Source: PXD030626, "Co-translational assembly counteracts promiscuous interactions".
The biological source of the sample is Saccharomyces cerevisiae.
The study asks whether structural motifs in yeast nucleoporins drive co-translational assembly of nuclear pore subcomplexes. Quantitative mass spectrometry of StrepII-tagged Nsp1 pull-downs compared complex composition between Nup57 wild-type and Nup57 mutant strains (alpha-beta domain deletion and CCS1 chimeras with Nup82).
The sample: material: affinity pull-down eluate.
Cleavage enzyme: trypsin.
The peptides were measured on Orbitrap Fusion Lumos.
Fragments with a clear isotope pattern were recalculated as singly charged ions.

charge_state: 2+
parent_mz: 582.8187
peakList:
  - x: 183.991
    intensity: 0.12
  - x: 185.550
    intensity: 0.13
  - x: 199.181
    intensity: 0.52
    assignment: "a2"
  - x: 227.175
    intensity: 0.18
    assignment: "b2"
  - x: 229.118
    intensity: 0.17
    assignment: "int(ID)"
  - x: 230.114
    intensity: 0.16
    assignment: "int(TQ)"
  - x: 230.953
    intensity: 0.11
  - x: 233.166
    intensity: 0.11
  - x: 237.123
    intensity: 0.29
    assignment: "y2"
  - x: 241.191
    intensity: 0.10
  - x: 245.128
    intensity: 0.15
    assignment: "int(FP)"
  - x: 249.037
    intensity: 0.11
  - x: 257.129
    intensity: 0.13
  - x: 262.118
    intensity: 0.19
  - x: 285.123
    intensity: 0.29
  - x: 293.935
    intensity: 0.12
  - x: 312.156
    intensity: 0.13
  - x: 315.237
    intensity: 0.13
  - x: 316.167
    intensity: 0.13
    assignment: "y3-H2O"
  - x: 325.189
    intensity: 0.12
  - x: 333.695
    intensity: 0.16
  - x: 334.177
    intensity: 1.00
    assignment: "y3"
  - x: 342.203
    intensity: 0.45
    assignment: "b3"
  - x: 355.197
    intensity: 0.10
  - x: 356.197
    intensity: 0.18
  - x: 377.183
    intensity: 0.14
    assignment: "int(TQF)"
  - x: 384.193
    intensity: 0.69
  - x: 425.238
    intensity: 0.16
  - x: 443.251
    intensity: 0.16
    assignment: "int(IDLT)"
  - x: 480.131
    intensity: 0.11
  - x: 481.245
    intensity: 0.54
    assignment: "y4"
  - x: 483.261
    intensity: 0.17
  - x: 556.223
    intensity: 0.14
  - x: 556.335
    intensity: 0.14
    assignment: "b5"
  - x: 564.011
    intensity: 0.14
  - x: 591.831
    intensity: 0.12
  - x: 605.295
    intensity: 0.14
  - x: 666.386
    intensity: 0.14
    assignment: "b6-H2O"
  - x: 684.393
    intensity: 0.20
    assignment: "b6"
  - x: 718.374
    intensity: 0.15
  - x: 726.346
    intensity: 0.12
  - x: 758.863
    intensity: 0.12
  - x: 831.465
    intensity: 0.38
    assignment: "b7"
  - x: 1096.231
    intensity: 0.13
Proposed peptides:
#1 LIDLTQFPAF (99%)
Modified residues: none | Elemental formula: C57H85N11O15 | Monoisotopic mass: 1163.6227 Da | Precursor error: +0.2 ppm | Matched intensity: 52% | Bonds covered: 6 of 9 | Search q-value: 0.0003 | Observed mass: 1163.623 Da | Residues the ladder does not order: L4-T5, A9-F10